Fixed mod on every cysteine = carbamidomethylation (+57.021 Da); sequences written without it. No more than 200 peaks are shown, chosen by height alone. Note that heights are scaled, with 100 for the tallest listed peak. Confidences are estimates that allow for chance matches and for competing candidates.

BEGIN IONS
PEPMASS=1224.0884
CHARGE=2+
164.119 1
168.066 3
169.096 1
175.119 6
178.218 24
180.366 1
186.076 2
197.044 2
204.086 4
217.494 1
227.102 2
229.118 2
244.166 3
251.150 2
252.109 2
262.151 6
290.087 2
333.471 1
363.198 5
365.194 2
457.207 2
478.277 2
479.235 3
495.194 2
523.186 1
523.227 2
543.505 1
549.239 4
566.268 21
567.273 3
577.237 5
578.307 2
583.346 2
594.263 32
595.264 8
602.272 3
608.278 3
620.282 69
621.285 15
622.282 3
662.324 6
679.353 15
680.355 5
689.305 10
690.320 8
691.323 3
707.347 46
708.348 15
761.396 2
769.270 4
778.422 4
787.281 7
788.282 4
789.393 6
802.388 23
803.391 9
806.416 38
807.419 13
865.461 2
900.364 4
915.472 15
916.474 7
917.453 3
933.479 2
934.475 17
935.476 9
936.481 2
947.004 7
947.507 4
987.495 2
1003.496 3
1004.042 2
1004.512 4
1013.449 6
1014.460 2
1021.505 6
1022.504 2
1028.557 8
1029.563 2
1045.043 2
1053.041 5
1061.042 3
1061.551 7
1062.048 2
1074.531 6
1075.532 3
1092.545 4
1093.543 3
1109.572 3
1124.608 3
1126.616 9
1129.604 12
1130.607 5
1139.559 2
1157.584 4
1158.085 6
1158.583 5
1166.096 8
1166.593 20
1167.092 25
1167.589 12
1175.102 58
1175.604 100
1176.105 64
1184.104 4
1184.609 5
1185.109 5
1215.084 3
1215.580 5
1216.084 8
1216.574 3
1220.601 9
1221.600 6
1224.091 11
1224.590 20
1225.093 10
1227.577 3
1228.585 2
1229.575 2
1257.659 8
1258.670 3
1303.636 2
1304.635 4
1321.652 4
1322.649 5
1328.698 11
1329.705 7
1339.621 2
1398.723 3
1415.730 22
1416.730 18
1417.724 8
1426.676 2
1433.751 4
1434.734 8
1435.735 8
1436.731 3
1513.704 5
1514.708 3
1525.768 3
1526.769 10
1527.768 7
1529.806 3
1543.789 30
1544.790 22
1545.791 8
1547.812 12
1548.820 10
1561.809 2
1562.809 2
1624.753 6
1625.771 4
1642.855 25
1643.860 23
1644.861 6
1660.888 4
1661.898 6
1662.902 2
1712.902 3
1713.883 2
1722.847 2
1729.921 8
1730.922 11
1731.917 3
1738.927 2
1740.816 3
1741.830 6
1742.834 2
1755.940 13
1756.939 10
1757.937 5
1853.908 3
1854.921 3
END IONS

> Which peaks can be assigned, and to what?
y1 175.119, y2 262.151, y3 363.198, y4 523.227, y5 620.282, y6 787.281, y7 900.364, y8 1013.449, y10 1227.577, y12 1426.676, y13 1513.704, y16 1853.908, b2 229.118, b4 457.207, b5 594.263, b6 707.347, b7 806.416, b8 934.475, b9 1021.505, b10 1092.545, b11 1220.601, b12 1321.652, b13 1434.734, b14 1547.812, b15 1660.888, y5-H2O 602.272, y6-H3PO4 689.305, y6-H2O 769.270, y7-H3PO4 802.388, y8-H3PO4 915.472, y9-H3PO4 1028.557, y10-H3PO4 1129.604, y11-H3PO4 1257.659, y12-H3PO4 1328.698, y13-H3PO4 1415.730, y14-H3PO4 1543.789, y14-NH3 1624.753, y16-H3PO4 1755.940, y17-H3PO4 2+ 947.004, y19-H3PO4 2+ 1061.042, b5-NH3 577.237, b6-NH3 690.320, b7-NH3 789.393, b8-NH3 917.453, b9-H2O 1003.496, b10-H2O 1074.531, b12-H2O 1303.636, b12-NH3 1304.635, b14-H2O 1529.806, b16-H3PO4 1729.921, b16-H3PO4 2+ 865.461, a5 566.268, a6 679.353, a7 778.422, precursor-H3PO4 2+ 1175.102, precursor-H2O 2+ 1215.084, precursor-NH3 2+ 1215.580, precursor 2+ 1224.091, HL internal 251.150, NH internal 252.109, NHL internal 365.194, HLVQ internal 478.277, NNHL internal 479.235, ENNH internal 495.194, a5 M+1 567.273, b5 M+1 595.264, y5 M+1 621.285, y5 M+2 622.282, a6 M+1 680.355, b6-NH3 M+1 691.323, b6 M+1 708.348, y6 M+1 788.282, y7-H3PO4 M+1 803.391, b7 M+1 807.419, y8-H3PO4 M+1 916.474, b8 M+1 935.476, b8 M+2 936.481, y17-H3PO4 2+ M+1 947.507, y8 M+1 1014.460, b9 M+1 1022.504, y9-H3PO4 M+1 1029.563, b10-H2O M+1 1075.532, b10 M+1 1093.543, y10-H3PO4 M+1 1130.607, precursor-H3PO4 2+ M+1 1175.604, precursor-H3PO4 2+ M+2 1176.105, precursor-NH3 2+ M+1 1216.084, precursor-NH3 2+ M+2 1216.574, b11 M+1 1221.600, precursor 2+ M+1 1224.590, precursor 2+ M+2 1225.093, y10 M+1 1228.585, y10 M+2 1229.575, y11-H3PO4 M+1 1258.670, b12 M+1 1322.649, y12-H3PO4 M+1 1329.705, y13-H3PO4 M+1 1416.730, y13-H3PO4 M+2 1417.724, b13 M+1 1435.735, b13 M+2 1436.731, y13 M+1 1514.708, y14-H3PO4 M+1 1544.790, y14-H3PO4 M+2 1545.791, b14 M+1 1548.820, y14-NH3 M+1 1625.771, b15 M+1 1661.898, b15 M+2 1662.902, b16-H3PO4 M+1 1730.922, b16-H3PO4 M+2 1731.917, y16-H3PO4 M+1 1756.939, y16-H3PO4 M+2 1757.937, y16 M+1 1854.921

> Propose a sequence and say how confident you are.
VENNHLVQSAQTLLLS(+79.97)PCTSR
Est. probability: 0.99

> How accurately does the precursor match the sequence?
With a calculated m/z of 1224.0911, the error comes to -2.2 ppm.

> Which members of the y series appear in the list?
y1, y2, y3, y4, y5, y6, y7, y8, y10, y12, y13 and y16.